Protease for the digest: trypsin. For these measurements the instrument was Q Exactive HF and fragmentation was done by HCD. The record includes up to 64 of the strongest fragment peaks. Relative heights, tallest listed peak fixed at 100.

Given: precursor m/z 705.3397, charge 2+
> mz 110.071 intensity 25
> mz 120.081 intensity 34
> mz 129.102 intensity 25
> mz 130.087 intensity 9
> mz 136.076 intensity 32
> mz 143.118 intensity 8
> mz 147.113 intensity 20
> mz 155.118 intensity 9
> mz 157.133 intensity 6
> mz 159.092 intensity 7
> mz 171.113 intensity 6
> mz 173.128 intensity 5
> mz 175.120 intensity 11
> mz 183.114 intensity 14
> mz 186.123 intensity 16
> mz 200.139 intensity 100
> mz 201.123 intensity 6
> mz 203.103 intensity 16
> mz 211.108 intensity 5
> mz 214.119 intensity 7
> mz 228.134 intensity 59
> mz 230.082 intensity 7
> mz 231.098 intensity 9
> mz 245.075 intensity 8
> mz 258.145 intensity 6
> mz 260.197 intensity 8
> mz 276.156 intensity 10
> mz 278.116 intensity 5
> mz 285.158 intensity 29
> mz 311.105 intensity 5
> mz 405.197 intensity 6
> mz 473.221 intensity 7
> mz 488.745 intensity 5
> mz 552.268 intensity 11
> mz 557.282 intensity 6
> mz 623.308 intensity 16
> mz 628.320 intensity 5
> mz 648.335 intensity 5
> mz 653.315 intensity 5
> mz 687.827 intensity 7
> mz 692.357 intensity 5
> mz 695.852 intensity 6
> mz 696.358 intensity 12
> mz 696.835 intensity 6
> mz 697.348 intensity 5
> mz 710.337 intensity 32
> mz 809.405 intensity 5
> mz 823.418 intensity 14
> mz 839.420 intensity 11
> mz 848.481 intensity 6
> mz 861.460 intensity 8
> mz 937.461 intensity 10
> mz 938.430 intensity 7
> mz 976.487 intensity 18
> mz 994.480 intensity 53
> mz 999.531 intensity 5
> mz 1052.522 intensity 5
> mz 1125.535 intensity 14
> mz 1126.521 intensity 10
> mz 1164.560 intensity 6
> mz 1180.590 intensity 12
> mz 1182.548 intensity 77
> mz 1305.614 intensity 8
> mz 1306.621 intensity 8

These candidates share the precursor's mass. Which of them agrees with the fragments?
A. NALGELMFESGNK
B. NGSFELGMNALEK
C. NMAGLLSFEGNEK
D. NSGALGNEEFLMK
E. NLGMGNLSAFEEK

E fits best. Totals of matched b and y ions: 1 for A, 2 for B, 2 for C, 1 for D and 14 for E.

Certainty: almost certain, 99%
Fragment annotation: y1 147.11, y2 276.16, y3 405.20, y4 552.27, y5 623.31, y6 710.34, y7 823.42, y8 937.46, y9 994.48, y10 1125.54, y11 1182.55, b2 228.13, b3 285.16, b5 473.22, y1-18 129.10, y1-17 130.09, y2-18 258.15, y9-18 976.49, y9-18^2 488.75, b2-17 211.11, a2 200.14, parent-17^2 696.84, internal-LG-28 143.12, internal-LG 171.11, internal-LS-28 173.13, internal-LS-18 183.11, internal-LS 201.12, imm(F) 120.08